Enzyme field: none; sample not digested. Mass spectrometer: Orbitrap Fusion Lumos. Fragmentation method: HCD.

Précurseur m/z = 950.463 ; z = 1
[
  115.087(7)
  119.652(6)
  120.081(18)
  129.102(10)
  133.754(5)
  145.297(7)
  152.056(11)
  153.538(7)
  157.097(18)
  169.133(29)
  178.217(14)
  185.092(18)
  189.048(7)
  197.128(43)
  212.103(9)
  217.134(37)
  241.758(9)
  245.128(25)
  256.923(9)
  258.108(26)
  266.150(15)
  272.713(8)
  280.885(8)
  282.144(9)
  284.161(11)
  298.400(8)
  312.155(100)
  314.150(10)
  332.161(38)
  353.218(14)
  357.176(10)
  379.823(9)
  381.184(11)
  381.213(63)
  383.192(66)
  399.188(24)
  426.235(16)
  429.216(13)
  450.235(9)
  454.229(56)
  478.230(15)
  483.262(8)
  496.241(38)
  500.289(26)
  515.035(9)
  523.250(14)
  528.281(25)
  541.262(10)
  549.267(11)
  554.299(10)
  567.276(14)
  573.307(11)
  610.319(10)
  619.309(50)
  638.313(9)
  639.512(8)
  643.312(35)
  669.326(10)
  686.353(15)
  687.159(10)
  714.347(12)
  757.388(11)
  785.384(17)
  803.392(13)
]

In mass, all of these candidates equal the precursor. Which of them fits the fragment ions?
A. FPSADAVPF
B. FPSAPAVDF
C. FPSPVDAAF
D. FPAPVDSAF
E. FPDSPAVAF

Option C. How many b and y ions does each candidate match? 5 for A, 5 for B, 9 for C, 4 for D and 4 for E.

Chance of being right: 99%
Fragment matches:
| m/z | ion |
|---|---|
| 312.155 | int. PVD |
| 383.192 | int. PVDA |
| 381.213 | int. PSPV |
| 454.229 | int. PVDAA |
| 619.309 | y6 |
| 496.241 | int. PSPVD |
| 332.161 | b3 |
| 217.134 | a2 |
| 643.312 | b6 |
| 500.289 | a5 |
| 258.108 | int. DAA |
| 245.128 | b2 |
| 528.281 | b5 |
| 399.188 | int. SPVD |
| 120.081 | immonium F |
| 785.384 | b8 |
| 686.353 | a7 |
| 266.150 | int. SPV-H2O |
| 567.276 | int. PSPVDA |
| 429.216 | b4 |
| 803.392 | y8 |
| 714.347 | b7 |
| 284.161 | int. SPV |
| 757.388 | a8 |
| 357.176 | int. VDAA |
| 282.144 | int. PSP |